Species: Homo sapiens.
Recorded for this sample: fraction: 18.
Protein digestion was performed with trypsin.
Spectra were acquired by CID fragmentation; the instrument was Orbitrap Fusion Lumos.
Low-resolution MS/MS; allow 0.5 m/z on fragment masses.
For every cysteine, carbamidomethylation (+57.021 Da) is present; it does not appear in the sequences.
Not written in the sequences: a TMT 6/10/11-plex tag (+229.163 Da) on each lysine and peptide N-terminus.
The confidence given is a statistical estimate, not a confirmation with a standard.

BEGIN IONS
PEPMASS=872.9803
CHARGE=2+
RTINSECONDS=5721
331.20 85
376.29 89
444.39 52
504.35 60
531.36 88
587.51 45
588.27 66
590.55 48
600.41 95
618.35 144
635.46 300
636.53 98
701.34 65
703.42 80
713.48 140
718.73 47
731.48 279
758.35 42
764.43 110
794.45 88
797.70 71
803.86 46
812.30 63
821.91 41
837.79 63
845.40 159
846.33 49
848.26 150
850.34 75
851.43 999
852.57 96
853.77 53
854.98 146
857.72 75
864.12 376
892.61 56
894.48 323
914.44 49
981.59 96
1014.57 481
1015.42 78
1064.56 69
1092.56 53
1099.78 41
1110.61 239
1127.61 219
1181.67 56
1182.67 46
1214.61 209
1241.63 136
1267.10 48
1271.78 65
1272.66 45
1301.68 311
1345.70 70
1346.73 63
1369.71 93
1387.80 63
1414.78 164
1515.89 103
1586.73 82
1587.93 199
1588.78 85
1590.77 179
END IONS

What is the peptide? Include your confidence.
  TLSSLYSEMQK 0.99

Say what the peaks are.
[(376.29, "y1+"), (504.35, "y2+"), (635.46, "y3+"), (764.43, "y4+"), (851.43, "y5+"), (1014.57, "y6+"), (1127.61, "y7+"), (1214.61, "y8+"), (1301.68, "y9+"), (1414.78, "y10+"), (331.20, "b1+"), (444.39, "b2+"), (531.36, "b3+"), (618.35, "b4+"), (731.48, "b5+"), (894.48, "b6+"), (981.59, "b7+"), (1110.61, "b8+"), (1241.63, "b9+"), (1369.71, "b10+"), (600.41, "b4-H2O+"), (713.48, "b5-H2O+"), (1092.56, "b8-H2O+"), (703.42, "a5+"), (864.12, "precursor-H2O++"), (636.53, "y3+ 13C"), (852.57, "y5+ 13C"), (1015.42, "y6+ 13C")]

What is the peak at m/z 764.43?
The annotation at m/z 764.43 is y4+, which stands for the last 4 residues (EMQK), charge 1+.

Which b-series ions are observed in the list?
b1, b2, b3, b4, b5, b6, b7, b8, b9 and b10.